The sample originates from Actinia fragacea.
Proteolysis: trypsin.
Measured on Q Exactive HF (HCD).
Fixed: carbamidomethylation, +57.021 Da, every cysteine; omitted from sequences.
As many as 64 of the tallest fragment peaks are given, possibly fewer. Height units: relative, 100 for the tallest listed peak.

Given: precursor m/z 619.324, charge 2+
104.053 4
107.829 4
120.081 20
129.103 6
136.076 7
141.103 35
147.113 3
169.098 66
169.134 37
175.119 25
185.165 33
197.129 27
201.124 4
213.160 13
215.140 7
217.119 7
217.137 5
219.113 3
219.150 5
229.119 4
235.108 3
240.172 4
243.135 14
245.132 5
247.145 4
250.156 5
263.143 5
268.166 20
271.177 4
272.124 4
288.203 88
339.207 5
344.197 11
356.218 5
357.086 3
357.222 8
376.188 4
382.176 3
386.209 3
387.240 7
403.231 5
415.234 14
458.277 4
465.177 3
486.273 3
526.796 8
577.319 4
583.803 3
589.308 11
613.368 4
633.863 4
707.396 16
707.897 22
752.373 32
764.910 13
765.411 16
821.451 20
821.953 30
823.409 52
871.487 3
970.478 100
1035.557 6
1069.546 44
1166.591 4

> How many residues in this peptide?
10 residues long.

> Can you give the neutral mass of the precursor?
(m/z − 1.00728) × 2 = 1236.633 Da.

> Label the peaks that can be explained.
970.478 → y7
288.203 → y2
169.098 → b2
823.409 → y6
1069.546 → y8
169.134 → internal PV-CO
141.103 → a2
752.373 → y5
197.129 → internal PV
175.119 → y1
268.166 → b3
120.081 → Imm-F
415.234 → b4
344.197 → internal PVF
589.308 → y4
387.240 → a4
136.076 → Imm-Y
403.231 → y3
219.150 → internal VF-CO
250.156 → b3-H2O
229.119 → internal DI
271.177 → y2-NH3
240.172 → a3
458.277 → a5
201.124 → internal DI-CO
247.145 → internal VF
1166.591 → y9
219.113 → internal FA
465.177 → internal YWD
486.273 → b5
583.803 → y9++
382.176 → internal FAY
235.108 → internal AY

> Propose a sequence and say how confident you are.
APVFAYWDIR
Assignment confidence: 99%